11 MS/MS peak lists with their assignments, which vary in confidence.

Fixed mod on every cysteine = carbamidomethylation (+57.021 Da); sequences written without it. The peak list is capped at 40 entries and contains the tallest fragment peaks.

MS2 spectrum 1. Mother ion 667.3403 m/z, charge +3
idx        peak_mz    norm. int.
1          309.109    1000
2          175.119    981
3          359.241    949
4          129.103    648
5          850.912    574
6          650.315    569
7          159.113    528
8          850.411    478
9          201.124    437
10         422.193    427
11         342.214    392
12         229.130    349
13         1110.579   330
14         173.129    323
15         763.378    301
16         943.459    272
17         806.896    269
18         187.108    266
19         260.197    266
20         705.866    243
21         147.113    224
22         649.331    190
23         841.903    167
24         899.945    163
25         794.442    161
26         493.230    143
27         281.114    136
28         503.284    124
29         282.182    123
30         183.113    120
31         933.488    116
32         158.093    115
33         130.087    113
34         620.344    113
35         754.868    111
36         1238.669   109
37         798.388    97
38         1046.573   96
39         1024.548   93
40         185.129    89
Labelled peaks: 147.11 y1 | 260.20 y2 | 503.28 y4 | 794.44 y6 | 1110.58 y9 | 1238.67 y10 | 705.87 y12++ | 763.38 y13++ | 806.90 y14++ | 850.41 y15++ | 899.95 y16++ | 943.46 y17++ | 201.12 b2 | 129.10 y1-H2O | 130.09 y1-NH3 | 754.87 y13-NH3++ | 798.39 y14-NH3++ | 841.90 y15-NH3++ | 183.11 b2-H2O | 282.18 b3-H2O | 173.13 a2 | 850.91 y15++ M+1
First choice: ISVSSN(deam)GDKSTQKYNELK via the M+1 peak
Probability: 99%

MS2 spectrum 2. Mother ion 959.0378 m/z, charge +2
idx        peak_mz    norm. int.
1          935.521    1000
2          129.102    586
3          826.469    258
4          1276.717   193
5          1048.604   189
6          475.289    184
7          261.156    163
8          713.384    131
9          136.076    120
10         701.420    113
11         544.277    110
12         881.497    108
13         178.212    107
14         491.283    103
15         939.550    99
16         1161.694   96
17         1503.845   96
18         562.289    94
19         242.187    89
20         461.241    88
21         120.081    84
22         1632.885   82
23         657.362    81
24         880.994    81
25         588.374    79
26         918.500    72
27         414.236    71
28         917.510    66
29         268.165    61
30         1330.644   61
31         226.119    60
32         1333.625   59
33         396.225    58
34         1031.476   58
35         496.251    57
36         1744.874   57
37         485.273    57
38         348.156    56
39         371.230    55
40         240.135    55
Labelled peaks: 261.16 y2 | 475.29 y4 | 588.37 y5 | 935.52 y8 | 1048.60 y9 | 1161.69 y10 | 1276.72 y11 | 1503.85 y13 | 1632.89 y14 | 880.99 y15++ | 491.28 b8++ | 129.10 y1-H2O | 917.51 y8-H2O | 918.50 y8-NH3 | 348.16 int PSY | 461.24 int IPSY | 485.27 int KENL | 562.29 int PSYLT | 136.08 imm. Y | 881.50 y15++ M+1
First choice: (ac)-IKENLDLIPSYLTLNK via the M+1 peak
Probability: 90%

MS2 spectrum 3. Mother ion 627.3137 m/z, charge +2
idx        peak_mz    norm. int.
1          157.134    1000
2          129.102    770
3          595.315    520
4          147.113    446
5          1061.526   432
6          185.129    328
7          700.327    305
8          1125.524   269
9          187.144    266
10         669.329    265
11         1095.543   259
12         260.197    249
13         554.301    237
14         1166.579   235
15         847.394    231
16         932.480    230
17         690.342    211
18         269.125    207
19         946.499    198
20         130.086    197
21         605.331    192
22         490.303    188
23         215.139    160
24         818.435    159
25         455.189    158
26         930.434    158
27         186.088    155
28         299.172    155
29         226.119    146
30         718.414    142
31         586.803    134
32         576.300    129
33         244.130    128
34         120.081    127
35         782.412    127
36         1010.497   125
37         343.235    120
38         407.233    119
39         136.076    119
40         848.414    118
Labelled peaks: 147.11 y1 | 260.20 y2 | 407.23 y3 | 554.30 y4 | 669.33 y5 | 782.41 y6 | 1010.50 y8 | 1125.52 y9 | 244.13 b2 | 700.33 b6 | 847.39 b7 | 129.10 y1-H2O | 130.09 y1-NH3 | 343.24 y3-CH4SO | 490.30 y4-CH4SO | 605.33 y5-CH4SO | 718.41 y6-CH4SO | 946.50 y8-CH4SO | 1061.53 y9-CH4SO | 226.12 b2-H2O | 455.19 b4-NH3 | 930.43 b8-CH4SO | 595.32 p-CH4SO++ | 120.08 imm. F
First choice: KDNNIDFM(ox)LK
Probability: 99%

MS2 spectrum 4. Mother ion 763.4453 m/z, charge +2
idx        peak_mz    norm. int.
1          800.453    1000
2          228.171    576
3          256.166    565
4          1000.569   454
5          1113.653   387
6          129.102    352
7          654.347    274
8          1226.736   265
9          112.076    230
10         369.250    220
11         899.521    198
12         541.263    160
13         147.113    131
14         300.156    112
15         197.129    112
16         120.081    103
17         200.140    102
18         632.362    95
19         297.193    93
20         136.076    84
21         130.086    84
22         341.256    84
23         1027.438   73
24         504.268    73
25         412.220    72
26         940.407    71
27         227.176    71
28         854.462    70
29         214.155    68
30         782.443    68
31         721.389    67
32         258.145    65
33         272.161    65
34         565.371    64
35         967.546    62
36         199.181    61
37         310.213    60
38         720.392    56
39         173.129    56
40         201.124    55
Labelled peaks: none
First choice: unassigned

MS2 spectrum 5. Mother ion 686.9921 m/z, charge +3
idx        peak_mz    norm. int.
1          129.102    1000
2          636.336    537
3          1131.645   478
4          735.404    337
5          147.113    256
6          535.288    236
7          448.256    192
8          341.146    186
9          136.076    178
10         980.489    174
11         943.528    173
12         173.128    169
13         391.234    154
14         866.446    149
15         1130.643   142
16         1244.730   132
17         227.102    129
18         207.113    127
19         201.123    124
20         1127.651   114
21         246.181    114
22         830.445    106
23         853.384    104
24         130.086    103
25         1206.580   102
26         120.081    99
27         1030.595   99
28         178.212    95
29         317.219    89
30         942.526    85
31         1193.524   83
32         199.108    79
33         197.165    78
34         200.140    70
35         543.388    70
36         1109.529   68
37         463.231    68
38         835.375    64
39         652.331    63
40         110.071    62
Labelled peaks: none
First choice: no peptide assigned

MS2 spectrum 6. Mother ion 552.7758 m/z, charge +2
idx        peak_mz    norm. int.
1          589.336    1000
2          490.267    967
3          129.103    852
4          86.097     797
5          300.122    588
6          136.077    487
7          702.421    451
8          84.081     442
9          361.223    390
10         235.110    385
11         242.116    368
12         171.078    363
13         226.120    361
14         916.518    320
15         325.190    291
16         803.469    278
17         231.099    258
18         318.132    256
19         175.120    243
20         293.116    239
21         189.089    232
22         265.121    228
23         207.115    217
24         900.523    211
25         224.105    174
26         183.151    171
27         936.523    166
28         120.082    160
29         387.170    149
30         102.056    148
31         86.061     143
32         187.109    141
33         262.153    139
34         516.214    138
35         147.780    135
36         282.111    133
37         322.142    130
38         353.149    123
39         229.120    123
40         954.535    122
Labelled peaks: none
First choice: unknown

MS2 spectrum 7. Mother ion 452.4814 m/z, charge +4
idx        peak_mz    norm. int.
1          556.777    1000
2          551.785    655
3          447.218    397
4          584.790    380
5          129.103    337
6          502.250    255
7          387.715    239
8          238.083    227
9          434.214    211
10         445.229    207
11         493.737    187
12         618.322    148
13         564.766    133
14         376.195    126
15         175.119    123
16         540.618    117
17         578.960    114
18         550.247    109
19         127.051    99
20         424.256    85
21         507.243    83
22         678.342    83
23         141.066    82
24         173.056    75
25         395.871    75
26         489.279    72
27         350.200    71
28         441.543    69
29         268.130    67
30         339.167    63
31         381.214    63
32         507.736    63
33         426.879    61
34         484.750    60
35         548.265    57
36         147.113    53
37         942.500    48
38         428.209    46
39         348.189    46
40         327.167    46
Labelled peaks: none
First choice: no reliable match

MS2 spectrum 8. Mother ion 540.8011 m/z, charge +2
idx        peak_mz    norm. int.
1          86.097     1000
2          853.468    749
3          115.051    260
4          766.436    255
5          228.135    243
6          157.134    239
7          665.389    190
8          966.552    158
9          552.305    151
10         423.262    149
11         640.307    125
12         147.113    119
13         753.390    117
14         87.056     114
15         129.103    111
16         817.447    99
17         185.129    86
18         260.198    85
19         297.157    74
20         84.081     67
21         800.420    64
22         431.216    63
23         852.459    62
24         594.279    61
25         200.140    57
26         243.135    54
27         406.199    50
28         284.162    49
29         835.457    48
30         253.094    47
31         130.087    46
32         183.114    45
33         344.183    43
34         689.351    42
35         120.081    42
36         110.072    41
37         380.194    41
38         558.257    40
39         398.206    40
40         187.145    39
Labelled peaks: 147.11 y1 | 260.20 y2 | 423.26 y3 | 552.31 y4 | 665.39 y5 | 766.44 y6 | 853.47 y7 | 966.55 y8 | 129.10 y1-H2O | 130.09 y1-NH3 | 835.46 y7-H2O | 243.14 int IE | 344.18 int TIE | 406.20 int IEY | 431.22 int STIE | 84.08 imm. K-NH3 | 86.10 imm. L/I
First choice: (ac)-ALSTIEYLK via the M+1 peak
Probability: 90%

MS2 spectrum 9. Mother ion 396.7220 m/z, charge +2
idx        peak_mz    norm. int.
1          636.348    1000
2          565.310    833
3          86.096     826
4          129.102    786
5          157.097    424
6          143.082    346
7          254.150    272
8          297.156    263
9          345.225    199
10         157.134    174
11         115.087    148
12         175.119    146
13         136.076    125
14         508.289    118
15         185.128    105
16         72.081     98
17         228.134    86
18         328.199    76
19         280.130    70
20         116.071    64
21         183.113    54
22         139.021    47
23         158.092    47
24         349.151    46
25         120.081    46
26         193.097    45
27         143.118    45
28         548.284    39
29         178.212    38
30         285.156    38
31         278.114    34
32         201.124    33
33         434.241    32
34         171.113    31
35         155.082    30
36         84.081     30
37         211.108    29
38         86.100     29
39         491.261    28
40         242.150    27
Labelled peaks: 175.12 y1 | 345.23 y3 | 508.29 y4 | 565.31 y5 | 636.35 y6 | 158.09 y1-NH3 | 328.20 y3-NH3 | 491.26 y4-NH3 | 548.28 y5-NH3 | 143.12 int GI-CO | 171.11 int GI | 278.11 int GYG | 349.15 int AGYG | 86.10 imm. L/I | 136.08 imm. Y
First choice: (ac)-LAGYGIR via the M+1 peak
Probability: 90%

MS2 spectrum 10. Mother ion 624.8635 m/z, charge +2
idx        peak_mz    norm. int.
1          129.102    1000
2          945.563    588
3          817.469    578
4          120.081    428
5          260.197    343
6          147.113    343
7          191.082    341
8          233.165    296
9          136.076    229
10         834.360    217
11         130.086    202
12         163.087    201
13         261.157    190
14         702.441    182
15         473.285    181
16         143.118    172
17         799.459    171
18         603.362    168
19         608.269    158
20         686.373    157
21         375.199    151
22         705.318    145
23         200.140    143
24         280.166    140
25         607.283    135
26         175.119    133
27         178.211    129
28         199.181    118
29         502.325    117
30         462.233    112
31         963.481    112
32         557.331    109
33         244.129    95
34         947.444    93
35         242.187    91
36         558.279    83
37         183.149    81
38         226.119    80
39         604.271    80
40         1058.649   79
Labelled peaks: 147.11 y1 | 260.20 y2 | 502.33 y4 | 702.44 y6 | 817.47 y7 | 945.56 y8 | 473.29 y8++ | 1058.65 y9 | 129.10 y1-H2O | 130.09 y1-NH3 | 242.19 y2-H2O | 799.46 y7-H2O | 120.08 imm. F
First choice: (ac)-FIKDSILELK via the M+1 peak
Probability: 90%

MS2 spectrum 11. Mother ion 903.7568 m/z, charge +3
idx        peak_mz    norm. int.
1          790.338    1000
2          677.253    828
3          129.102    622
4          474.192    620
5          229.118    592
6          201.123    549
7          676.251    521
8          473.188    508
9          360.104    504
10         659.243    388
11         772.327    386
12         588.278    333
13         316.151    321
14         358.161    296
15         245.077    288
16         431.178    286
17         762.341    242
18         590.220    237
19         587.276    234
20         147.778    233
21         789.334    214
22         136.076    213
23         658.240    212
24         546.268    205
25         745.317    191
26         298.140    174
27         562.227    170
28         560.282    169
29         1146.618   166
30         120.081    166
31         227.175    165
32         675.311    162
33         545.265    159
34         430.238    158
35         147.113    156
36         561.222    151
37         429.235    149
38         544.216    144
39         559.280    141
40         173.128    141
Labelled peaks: none
First choice: unassigned

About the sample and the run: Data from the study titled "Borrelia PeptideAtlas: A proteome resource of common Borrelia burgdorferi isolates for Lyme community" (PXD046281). Taxon: Borreliella burgdorferi.